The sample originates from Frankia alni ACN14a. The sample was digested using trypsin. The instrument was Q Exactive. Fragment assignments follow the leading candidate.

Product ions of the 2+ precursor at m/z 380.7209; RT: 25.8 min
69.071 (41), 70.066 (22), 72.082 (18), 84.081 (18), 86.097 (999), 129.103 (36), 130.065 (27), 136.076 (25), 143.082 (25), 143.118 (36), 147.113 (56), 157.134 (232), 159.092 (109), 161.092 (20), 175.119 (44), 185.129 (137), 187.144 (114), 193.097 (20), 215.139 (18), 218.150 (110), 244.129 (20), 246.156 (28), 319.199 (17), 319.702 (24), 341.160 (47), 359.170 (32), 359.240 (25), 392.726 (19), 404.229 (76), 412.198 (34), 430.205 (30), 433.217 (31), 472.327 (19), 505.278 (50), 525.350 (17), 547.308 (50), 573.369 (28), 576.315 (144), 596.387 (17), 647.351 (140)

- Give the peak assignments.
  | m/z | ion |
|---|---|
| 147.113 | y1 |
| 218.150 | y2 |
| 404.229 | y3 |
| 505.278 | y4 |
| 576.315 | y5 |
| 647.351 | y6 |
| 185.129 | b2 |
| 129.103 | y1-H2O |
| 157.134 | a2 |
| 143.082 | AA internal |
| 244.129 | AAT internal |
| 341.160 | ATW-H2O internal |
| 359.170 | ATW internal |
| 430.205 | AATW internal |
| 84.081 | imm. K-NH3 |
| 86.097 | imm. L/I |
| 159.092 | imm. W |

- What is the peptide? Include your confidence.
  IAATWAK (prob. 99%)

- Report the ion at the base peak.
  m/z 86.097 is identified as imm. L/I, representing the immonium ion of leucine or isoleucine.

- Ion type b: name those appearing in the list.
  b2.

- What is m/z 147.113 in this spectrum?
  The peak at m/z 147.113 is the ion y1, which here means the last residue (K), charge 1+.

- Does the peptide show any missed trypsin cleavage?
  Missed sites: 0.